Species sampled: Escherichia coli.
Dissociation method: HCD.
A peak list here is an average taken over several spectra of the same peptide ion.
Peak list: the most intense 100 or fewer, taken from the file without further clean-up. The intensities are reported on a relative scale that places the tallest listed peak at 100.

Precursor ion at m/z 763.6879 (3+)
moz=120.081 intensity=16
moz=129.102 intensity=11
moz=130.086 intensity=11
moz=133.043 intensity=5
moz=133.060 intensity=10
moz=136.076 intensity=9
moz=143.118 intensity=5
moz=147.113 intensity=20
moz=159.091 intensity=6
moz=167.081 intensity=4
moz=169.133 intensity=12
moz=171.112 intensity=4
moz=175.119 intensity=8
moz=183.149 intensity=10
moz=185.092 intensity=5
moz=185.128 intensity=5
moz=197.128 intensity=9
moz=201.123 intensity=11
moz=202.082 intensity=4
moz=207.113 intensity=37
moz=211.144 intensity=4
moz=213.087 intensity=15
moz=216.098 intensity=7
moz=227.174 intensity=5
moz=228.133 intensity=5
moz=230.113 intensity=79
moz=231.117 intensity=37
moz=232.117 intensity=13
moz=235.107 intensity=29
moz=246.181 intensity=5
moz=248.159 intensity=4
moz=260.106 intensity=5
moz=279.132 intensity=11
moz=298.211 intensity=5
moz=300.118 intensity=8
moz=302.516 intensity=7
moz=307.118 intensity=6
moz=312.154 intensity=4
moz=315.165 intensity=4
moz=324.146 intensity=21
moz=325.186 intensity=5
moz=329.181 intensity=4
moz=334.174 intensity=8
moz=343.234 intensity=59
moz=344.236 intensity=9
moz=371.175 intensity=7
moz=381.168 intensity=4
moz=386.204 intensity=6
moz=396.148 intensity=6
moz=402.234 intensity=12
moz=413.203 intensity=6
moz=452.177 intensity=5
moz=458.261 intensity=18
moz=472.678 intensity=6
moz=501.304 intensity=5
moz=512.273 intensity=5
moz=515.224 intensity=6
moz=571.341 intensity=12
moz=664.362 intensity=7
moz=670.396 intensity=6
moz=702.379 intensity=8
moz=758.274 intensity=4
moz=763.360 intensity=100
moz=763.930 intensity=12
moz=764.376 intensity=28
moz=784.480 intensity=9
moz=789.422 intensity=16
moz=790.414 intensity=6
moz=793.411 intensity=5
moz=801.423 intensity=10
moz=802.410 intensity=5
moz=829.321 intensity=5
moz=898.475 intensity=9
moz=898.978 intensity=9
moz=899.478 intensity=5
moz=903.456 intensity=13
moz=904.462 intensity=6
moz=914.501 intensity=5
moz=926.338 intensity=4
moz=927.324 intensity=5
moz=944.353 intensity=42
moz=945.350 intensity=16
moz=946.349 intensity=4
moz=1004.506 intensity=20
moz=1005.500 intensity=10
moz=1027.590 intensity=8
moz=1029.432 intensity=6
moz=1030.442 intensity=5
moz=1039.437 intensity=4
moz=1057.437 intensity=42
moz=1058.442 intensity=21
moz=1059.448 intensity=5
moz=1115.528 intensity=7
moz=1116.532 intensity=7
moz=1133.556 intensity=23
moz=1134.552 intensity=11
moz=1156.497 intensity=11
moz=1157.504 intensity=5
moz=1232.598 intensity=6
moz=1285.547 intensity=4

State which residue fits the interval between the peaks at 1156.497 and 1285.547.
The interval measures 129.050 and matches glutamate (E), residue mass 129.043.

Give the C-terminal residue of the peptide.
Lysine, i.e. K.

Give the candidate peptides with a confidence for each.
WHGFADDDLVETNSMLDPVK, very high, 99%

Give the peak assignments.
120.081 immonium F; 129.102 y1-H2O; 130.086 y1-NH3; 147.113 y1; 159.091 immonium W; 169.133 int. PV-CO; 185.092 int. DP-CO; 197.128 int. PV; 202.082 int. NS; 213.087 int. DP; 216.098 int. TN; 246.181 y2; 312.154 int. DPV; 324.146 b2; 343.234 y3; 344.236 y3 M+1; 381.168 b3; 386.204 y7-H2O(2+); 458.261 y4; 472.678 b8(2+); 571.341 y5; 664.362 y12-H2O(2+); 702.379 y6; 789.422 y7; 790.414 y7 M+1; 829.321 b7; 903.456 y8; 904.462 y8 M+1; 926.338 b8-H2O; 944.353 b8; 945.350 b8 M+1; 946.349 b8 M+2; 1004.506 y9; 1005.500 y9 M+1; 1029.432 a9; 1030.442 a9 M+1; 1039.437 b9-H2O; 1057.437 b9; 1058.442 b9 M+1; 1059.448 b9 M+2; 1115.528 y10-H2O; 1116.532 y10-H2O M+1; 1133.556 y10; 1134.552 y10 M+1; 1156.497 b10; 1157.504 b10 M+1; 1232.598 y11; 1285.547 b11

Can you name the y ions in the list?
y1, y2, y3, y4, y5, y6, y7, y8, y9, y10 and y11.

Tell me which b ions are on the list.
b2, b3, b7, b8, b9, b10 and b11.

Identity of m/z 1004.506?
m/z: 1004.506 | Ion: y9 | Description: the last 9 residues (TNSMLDPVK), charge 1+